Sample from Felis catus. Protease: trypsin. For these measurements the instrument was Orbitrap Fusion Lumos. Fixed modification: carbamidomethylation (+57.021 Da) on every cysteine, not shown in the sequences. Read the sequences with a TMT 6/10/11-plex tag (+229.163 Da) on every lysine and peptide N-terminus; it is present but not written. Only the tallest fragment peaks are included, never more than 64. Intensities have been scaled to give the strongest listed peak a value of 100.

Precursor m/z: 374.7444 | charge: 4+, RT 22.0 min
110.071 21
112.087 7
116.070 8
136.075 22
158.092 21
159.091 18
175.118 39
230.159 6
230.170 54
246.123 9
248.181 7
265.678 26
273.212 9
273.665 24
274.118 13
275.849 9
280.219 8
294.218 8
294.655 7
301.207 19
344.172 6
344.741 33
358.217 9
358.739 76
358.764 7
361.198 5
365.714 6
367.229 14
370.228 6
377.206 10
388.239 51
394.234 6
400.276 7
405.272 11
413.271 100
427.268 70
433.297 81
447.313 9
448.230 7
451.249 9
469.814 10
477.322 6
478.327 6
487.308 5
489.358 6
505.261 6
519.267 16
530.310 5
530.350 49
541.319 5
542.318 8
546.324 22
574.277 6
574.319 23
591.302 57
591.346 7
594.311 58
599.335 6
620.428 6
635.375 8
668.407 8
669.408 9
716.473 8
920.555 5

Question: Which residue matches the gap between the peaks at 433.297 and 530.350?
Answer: The difference is 97.053, which corresponds to proline (P), residue mass 97.053.

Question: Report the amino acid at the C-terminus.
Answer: Lysine, i.e. K.

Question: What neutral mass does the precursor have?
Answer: Take the m/z, subtract 1.00728, multiply what remains by 4, and you get 1494.948 Da.

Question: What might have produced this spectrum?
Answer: KEHIPGK (90%)

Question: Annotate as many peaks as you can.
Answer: 433.30 y2 | 530.35 y3 | 265.68 y3(2+) | 294.22 b1(2+) | 716.47 b2 | 358.74 b2(2+) | 427.27 b3(2+) | 110.07 imm H | 230.17 intact tag

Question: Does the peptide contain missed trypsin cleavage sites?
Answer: Cleavage did not occur after K1; the total is 1.

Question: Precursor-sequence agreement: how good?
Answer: m/z calculated: 374.7445. Resulting error: -0.4 ppm.